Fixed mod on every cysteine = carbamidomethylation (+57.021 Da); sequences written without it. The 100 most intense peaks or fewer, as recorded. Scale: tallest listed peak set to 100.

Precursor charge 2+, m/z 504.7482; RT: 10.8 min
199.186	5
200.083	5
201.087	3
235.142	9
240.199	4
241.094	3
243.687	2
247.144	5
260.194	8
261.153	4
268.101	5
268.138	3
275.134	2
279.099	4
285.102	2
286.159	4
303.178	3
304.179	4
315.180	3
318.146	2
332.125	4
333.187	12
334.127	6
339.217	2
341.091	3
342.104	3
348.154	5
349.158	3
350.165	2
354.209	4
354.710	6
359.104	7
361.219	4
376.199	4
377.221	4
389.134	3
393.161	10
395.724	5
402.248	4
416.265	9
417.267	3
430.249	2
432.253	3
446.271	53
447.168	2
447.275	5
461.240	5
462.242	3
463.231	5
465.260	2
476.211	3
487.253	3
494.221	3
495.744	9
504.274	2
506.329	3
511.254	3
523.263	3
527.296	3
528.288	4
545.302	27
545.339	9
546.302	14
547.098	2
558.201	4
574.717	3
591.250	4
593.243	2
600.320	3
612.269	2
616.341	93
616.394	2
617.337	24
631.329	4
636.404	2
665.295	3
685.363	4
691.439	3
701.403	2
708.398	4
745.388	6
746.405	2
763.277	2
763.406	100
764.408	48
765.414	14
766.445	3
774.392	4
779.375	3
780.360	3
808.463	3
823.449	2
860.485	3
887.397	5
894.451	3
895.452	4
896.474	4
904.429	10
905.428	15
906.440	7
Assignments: 303.178 [y2 +QR]; 416.265 [y3 +I]; 545.302 [y4 +E]; 616.341 [y5 +A]; 763.406 [y6 +F]; 894.451 [y7 +M]; 393.161 [b3 +NMF]; 593.243 [b5 +AE]; 527.296 [y4-18]; 528.288 [y4-17]; 745.388 [y6-18]; 447.168 [b4-17]; 495.744 [p-18^2]; 201.087 [internal AE]; 348.154 [internal FAE]; 461.240 [internal FAEI]; 417.267 [y3 13C]; 462.242 [internal FAEI 13C]; 546.302 [y4 13C]; 764.408 [y6 13C]; 765.414 [y6 13C2]
Possible sequences: {"NMFAEIQR": "99%"}
Mods: none
Formula: C43H69N13O13S
Share of listed intensity explained: 49%
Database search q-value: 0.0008
Species: Acetivibrio thermocellus
Neutral mass: 1007.482 Da
Order taken from the database: Q7-R8

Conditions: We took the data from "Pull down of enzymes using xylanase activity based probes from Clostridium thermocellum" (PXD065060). The material is from Acetivibrio thermocellus DSM 2360. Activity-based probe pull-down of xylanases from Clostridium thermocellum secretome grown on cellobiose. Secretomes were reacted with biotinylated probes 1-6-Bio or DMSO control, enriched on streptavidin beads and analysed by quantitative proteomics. Sample conditions: strain: DSM 2360; material: secretome; medium: MTC medium with cellobiose. Digestion: trypsin. Mass spectrometer used: timsTOF HT.